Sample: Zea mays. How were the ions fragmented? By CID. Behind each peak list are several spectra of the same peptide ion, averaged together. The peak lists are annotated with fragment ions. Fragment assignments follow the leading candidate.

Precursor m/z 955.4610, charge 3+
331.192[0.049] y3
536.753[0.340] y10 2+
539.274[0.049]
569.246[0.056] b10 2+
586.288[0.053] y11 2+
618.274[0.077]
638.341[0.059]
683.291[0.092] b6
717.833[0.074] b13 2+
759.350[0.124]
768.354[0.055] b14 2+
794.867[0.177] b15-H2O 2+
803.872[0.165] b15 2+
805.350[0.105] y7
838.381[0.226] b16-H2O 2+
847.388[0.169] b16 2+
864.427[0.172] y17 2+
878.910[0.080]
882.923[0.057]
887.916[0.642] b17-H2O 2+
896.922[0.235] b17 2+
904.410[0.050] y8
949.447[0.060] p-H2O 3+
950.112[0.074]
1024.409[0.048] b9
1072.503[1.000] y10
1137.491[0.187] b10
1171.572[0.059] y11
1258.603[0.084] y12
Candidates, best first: {"LHDSETPEDIPISTASVPAVTDEEPSK": 0.90}
Formula: C122H194N30O49
Calculated monoisotopic mass: 2863.3611 Da
Cleavages seen: 11 of 26
Stretches of unproven order: L1-T6, P7-D9, P11-S13, P18-A19, T21-E24, P25-K27